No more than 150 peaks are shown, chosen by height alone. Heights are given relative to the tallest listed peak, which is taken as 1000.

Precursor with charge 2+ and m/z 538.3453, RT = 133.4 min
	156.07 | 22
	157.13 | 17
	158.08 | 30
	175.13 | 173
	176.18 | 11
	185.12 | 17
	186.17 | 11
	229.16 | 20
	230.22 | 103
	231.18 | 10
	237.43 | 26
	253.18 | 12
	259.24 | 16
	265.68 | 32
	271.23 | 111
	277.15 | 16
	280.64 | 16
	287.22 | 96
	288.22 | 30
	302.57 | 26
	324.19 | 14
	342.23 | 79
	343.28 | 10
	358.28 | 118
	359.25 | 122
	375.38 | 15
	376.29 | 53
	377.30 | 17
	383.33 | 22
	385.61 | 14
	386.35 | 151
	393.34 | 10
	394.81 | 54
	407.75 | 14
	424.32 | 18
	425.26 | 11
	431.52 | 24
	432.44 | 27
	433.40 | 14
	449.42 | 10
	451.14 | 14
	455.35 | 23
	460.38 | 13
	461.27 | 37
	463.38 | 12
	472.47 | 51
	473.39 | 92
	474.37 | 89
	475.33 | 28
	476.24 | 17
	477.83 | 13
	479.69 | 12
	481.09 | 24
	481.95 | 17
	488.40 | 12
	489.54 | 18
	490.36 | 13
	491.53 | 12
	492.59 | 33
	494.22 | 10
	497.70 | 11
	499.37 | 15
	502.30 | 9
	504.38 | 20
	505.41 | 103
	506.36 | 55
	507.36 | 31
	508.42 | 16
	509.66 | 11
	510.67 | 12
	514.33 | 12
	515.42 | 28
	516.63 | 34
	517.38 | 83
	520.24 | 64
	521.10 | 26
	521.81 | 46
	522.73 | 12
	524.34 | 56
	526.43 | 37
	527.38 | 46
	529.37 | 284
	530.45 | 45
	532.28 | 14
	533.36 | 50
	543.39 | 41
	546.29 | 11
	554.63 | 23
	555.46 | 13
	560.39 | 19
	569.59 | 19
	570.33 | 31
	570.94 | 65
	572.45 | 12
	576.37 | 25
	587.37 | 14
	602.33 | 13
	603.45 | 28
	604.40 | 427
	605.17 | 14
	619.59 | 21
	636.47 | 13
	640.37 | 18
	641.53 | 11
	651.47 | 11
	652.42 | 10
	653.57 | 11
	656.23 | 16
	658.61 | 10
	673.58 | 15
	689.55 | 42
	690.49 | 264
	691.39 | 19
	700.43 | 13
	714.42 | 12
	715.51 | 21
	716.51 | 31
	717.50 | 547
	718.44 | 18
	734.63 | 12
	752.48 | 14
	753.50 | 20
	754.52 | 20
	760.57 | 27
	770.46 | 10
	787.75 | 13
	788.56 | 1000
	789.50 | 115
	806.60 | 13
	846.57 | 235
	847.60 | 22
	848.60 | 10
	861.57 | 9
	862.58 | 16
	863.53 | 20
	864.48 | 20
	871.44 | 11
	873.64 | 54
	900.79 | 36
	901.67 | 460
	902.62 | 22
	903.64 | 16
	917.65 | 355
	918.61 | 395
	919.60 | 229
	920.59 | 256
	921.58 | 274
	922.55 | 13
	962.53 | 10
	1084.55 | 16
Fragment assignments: 788.56 b6, 717.50 b5, 901.67 b7, 604.40 b4, 529.37 p-H2O^2, 690.49 y6, 175.13 y1, 386.35 b2, 359.25 y3, 358.28 a2, 789.50 y7, 271.23 y2-NH3, 505.41 a3, 287.22 b1, 342.23 y3-NH3, 873.64 a7, 472.47 y4, 533.36 b3, 543.39 y5, 526.43 y5-NH3, 158.08 y1-NH3, 288.22 y2, 515.42 b3-H2O, 760.57 a6, 576.37 a4, 455.35 y4-NH3, 902.62 b7 13C, 691.39 y6 13C, 718.44 b5 13C
ID: (tmt)-GVFALALR, 99%
Mods: a TMT 6/10/11-plex tag on the N-terminus | Precursor mass error: +0.7 ppm | Cleavages seen: 7 of 7

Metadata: The specimen is from Homo sapiens. The protein sample was treated with trypsin for digestion. Acquisition: CID on Orbitrap Fusion Lumos. MS2 resolution: low (0.5 m/z tolerance).